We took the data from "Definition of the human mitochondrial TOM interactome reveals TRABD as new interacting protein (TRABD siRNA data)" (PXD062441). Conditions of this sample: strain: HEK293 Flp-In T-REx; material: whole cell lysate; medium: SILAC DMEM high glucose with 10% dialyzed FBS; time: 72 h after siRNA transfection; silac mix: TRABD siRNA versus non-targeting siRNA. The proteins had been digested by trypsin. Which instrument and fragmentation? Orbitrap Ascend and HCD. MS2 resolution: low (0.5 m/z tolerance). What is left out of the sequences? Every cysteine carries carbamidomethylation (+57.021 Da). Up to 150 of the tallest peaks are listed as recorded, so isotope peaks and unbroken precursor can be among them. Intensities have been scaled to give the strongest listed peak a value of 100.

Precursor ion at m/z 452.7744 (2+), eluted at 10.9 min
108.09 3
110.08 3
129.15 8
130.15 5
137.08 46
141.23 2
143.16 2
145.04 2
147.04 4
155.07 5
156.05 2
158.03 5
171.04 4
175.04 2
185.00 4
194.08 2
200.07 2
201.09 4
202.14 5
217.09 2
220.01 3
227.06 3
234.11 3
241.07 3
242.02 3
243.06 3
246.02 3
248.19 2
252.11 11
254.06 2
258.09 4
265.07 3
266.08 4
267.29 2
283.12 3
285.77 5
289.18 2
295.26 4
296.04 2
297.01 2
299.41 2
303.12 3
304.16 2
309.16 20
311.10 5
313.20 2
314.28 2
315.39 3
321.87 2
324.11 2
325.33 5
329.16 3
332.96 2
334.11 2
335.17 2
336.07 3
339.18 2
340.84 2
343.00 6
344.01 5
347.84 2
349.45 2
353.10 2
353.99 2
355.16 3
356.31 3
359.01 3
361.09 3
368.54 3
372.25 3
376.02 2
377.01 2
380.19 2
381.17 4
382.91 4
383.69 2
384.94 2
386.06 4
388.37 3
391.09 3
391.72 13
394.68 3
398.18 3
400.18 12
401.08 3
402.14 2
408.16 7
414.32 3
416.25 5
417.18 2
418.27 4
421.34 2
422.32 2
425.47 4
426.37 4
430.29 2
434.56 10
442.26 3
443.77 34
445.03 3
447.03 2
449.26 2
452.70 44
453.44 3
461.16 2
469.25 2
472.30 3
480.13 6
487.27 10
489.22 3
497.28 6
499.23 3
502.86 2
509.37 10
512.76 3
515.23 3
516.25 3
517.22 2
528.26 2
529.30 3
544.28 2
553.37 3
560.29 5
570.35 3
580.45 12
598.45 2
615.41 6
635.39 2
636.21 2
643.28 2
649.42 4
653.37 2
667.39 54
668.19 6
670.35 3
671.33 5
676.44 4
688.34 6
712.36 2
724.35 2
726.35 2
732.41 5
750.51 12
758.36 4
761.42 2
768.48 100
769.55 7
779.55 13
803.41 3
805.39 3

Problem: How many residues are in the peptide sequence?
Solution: A total of 9 residues.

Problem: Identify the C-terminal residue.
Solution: Lysine, K.

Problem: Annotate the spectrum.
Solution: y1 +K[Label:13C(6)15N(2)] 155.07, y2 +P 252.11, y3 +G 309.16, y5 +TV 509.37, y6 +A 580.45, y7 +S 667.39, y8 +T 768.48, b5 497.28, b7 +VG 653.37, b8 +P 750.51, y1-H2O 137.08, parent-H2O²⁺ 443.77, y7 13C 668.19, y8 13C 769.55

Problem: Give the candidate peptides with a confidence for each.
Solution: K[Label:13C(6)15N(2)]TSATVGPK[Label:13C(6)15N(2)]
Est. probability: 0.99
Runners-up: nothing close

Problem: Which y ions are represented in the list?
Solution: y1, y2, y3, y5, y6, y7 and y8.

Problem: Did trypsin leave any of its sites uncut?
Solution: None.